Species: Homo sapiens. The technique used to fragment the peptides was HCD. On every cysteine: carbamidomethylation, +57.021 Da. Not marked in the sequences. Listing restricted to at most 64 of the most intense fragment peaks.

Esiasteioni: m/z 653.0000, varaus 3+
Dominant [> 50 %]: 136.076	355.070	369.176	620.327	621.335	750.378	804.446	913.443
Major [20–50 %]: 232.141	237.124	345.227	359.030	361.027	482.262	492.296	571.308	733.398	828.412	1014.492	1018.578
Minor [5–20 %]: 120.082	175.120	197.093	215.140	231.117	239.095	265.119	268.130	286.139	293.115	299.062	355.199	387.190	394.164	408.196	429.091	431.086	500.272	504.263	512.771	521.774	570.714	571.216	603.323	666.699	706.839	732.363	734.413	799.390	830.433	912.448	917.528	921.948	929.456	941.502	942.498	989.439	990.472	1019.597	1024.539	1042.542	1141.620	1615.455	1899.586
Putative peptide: TLVRESGSLTYEEFLGR (strong)
PTMs: none; Molecular formula: C86H137N23O29; Theoretical neutral mass: 1955.9953 Da; Precursor mass error: -8.7 ppm; From protein: RING finger protein 141 (RNF141, Q8WVD5); Location: 25-41; Species: Homo sapiens; Precursor neutral mass: 1955.978 Da
Labelled peaks:
175.120 → y1
232.141 → y2
345.227 → y3
492.296 → y4
621.335 → y5
750.378 → y6
913.443 → y7
1014.492 → y8
215.140 → b2
830.433 → b8
603.323 → y5-H2O
732.363 → y6-H2O
394.164 → int TYE
120.082 → Imm-F
136.076 → Imm-Y